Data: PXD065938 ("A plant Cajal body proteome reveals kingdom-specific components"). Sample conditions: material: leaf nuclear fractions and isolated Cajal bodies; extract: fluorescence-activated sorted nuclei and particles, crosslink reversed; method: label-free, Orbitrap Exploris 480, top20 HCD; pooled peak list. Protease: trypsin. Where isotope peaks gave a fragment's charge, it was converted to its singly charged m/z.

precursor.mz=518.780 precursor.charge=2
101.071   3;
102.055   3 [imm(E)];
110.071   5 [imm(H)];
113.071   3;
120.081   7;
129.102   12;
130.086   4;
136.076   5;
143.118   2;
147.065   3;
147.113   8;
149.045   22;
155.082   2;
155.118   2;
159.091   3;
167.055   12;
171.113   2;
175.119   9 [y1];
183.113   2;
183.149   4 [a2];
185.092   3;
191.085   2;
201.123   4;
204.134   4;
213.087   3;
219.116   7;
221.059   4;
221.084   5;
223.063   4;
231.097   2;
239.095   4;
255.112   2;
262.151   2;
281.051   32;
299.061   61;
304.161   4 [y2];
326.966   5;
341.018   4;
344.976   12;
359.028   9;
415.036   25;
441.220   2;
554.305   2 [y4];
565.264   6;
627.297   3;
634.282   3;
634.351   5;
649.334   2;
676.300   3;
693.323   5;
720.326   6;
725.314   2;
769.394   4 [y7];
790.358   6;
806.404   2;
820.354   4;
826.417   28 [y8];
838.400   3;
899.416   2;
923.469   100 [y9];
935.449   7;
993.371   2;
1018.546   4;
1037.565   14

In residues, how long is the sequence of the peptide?
Its length is 10 residues.

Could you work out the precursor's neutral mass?
From (m/z − 1.00728) × 2 we get 1035.545 Da.

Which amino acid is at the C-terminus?
R, arginine.

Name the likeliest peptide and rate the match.
IPGGSAHLER
Match confidence: high
Alternative assignments: nothing close